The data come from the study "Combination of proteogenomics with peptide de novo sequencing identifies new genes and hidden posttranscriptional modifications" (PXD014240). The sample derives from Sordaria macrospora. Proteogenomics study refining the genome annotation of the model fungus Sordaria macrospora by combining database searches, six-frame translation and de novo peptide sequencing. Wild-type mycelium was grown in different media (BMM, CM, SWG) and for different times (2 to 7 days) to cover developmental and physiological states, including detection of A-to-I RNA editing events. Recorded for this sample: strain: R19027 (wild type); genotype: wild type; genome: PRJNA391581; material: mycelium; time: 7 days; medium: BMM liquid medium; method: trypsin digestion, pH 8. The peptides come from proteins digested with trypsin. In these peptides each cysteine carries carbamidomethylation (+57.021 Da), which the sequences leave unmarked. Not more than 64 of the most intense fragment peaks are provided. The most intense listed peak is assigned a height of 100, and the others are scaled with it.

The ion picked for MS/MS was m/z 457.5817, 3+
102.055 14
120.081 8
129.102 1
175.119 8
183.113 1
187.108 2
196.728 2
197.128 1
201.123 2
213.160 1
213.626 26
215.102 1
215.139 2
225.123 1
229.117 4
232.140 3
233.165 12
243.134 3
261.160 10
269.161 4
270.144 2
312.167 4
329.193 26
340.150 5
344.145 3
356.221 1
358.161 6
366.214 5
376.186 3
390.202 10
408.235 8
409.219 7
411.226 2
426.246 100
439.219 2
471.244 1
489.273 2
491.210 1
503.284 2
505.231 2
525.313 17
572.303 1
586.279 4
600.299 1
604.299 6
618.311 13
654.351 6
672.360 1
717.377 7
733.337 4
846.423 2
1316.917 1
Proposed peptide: FIELDVEVPPGR [0.99]
Formula: C63H99N15O19
Calculated mass: 1369.7242 Da
Taxon: Sordaria macrospora
Observed mass: 1369.723 Da
Order taken from the database: F1-I2
Fragment ions: immonium E at 102.055, immonium F at 120.081, y1 at 175.119, internal DV-CO at 187.108, internal VP at 197.128, internal LD-CO at 201.123, y4^2 at 213.626, internal DV at 215.102, internal IE-CO at 215.139, internal IE-H2O at 225.123, internal LD at 229.117, y2 at 232.140, a2 at 233.165, internal IE at 243.134, b2 at 261.160, y3-NH3 at 312.167, y3 at 329.193, internal ELD-H2O at 340.150, internal DVE at 344.145, internal ELD at 358.161, b3 at 390.202, y4-H2O at 408.235, y4-NH3 at 409.219, y4 at 426.246, internal IELD at 471.244, b4 at 503.284, y5 at 525.313, b5-H2O at 600.299, b5 at 618.311, y6 at 654.351, b6 at 717.377, b7 at 846.423